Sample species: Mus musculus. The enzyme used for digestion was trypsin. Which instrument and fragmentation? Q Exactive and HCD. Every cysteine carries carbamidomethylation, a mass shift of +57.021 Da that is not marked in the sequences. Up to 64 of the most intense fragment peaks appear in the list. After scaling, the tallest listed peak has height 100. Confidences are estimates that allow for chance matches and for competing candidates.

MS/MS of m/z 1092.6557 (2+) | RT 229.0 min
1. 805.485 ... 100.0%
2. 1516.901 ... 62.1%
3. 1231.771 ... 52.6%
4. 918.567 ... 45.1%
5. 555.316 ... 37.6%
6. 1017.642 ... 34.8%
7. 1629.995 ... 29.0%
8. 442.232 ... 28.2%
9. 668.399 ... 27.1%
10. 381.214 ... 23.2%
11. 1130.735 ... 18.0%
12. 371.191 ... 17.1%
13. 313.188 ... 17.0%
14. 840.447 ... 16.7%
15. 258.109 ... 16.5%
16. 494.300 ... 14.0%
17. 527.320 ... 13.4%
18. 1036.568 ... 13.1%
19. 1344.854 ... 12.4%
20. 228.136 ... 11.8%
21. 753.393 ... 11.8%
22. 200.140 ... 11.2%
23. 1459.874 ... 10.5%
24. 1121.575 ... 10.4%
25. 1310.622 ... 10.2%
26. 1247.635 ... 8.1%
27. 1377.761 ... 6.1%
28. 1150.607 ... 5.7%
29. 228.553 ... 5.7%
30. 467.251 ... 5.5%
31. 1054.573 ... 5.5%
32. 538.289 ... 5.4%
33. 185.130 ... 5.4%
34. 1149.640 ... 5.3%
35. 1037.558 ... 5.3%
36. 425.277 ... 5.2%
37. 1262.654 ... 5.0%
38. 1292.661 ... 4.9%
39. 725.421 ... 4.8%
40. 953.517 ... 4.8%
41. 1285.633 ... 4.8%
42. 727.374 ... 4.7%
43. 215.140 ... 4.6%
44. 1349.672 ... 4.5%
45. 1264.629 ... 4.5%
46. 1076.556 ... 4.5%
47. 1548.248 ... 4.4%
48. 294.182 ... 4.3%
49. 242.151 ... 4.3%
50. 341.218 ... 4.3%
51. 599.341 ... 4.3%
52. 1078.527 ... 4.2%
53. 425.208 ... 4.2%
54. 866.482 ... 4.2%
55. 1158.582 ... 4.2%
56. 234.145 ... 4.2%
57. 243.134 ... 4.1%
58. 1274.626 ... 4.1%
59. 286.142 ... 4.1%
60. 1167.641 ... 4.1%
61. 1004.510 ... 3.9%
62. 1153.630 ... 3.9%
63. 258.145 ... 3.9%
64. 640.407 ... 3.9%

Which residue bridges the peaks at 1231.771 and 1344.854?
The difference is 113.083, which corresponds to leucine or isoleucine (L/I), residue mass 113.084.

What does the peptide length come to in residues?
Peptide length = 20 residues.

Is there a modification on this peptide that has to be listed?
None to report.

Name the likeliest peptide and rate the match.
  ALQELLGDITLVIPTLIFSK	90%

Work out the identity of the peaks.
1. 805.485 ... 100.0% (y7)
2. 1516.901 ... 62.1% (y14)
3. 1231.771 ... 52.6% (y11)
4. 918.567 ... 45.1% (y8)
5. 555.316 ... 37.6% (b5)
6. 1017.642 ... 34.8% (y9)
7. 1629.995 ... 29.0% (y15)
8. 442.232 ... 28.2% (b4)
9. 668.399 ... 27.1% (b6)
10. 381.214 ... 23.2% (y3)
11. 1130.735 ... 18.0% (y10)
12. 371.191 ... 17.1% (internal-LQE)
13. 313.188 ... 17.0% (b3)
14. 840.447 ... 16.7% (b8)
15. 258.109 ... 16.5% (internal-QE)
16. 494.300 ... 14.0% (y4)
17. 527.320 ... 13.4% (a5)
18. 1036.568 ... 13.1% (b10-H2O)
19. 1344.854 ... 12.4% (y12)
20. 228.136 ... 11.8% (unassigned)
21. 753.393 ... 11.8% (unassigned)
22. 200.140 ... 11.2% (unassigned)
23. 1459.874 ... 10.5% (y13)
24. 1121.575 ... 10.4% (unassigned)
25. 1310.622 ... 10.2% (unassigned)
26. 1247.635 ... 8.1% (unassigned)
27. 1377.761 ... 6.1% (unassigned)
28. 1150.607 ... 5.7% (unassigned)
29. 228.553 ... 5.7% (unassigned)
30. 467.251 ... 5.5% (unassigned)
31. 1054.573 ... 5.5% (b10)
32. 538.289 ... 5.4% (b5-NH3)
33. 185.130 ... 5.4% (b2)
34. 1149.640 ... 5.3% (b11-H2O)
35. 1037.558 ... 5.3% (b10-NH3)
36. 425.277 ... 5.2% (internal-IPTL)
37. 1262.654 ... 5.0% (unassigned)
38. 1292.661 ... 4.9% (unassigned)
39. 725.421 ... 4.8% (b7)
40. 953.517 ... 4.8% (b9)
41. 1285.633 ... 4.8% (unassigned)
42. 727.374 ... 4.7% (unassigned)
43. 215.140 ... 4.6% (internal-IT)
44. 1349.672 ... 4.5% (unassigned)
45. 1264.629 ... 4.5% (unassigned)
46. 1076.556 ... 4.5% (unassigned)
47. 1548.248 ... 4.4% (unassigned)
48. 294.182 ... 4.3% (unassigned)
49. 242.151 ... 4.3% (internal-LQ)
50. 341.218 ... 4.3% (unassigned)
51. 599.341 ... 4.3% (unassigned)
52. 1078.527 ... 4.2% (unassigned)
53. 425.208 ... 4.2% (b4-NH3)
54. 866.482 ... 4.2% (unassigned)
55. 1158.582 ... 4.2% (unassigned)
56. 234.145 ... 4.2% (y2)
57. 243.134 ... 4.1% (internal-EL)
58. 1274.626 ... 4.1% (unassigned)
59. 286.142 ... 4.1% (internal-LGD)
60. 1167.641 ... 4.1% (unassigned)
61. 1004.510 ... 3.9% (unassigned)
62. 1153.630 ... 3.9% (unassigned)
63. 258.145 ... 3.9% (unassigned)
64. 640.407 ... 3.9% (a6)

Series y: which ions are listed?
y2, y3, y4, y7, y8, y9, y10, y11, y12, y13, y14 and y15.

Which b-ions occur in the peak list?
b2, b3, b4, b5, b6, b7, b8, b9 and b10.

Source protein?
Carboxylesterase 3A (Ces3a, Q63880), residues 408 to 427.

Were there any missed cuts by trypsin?
No.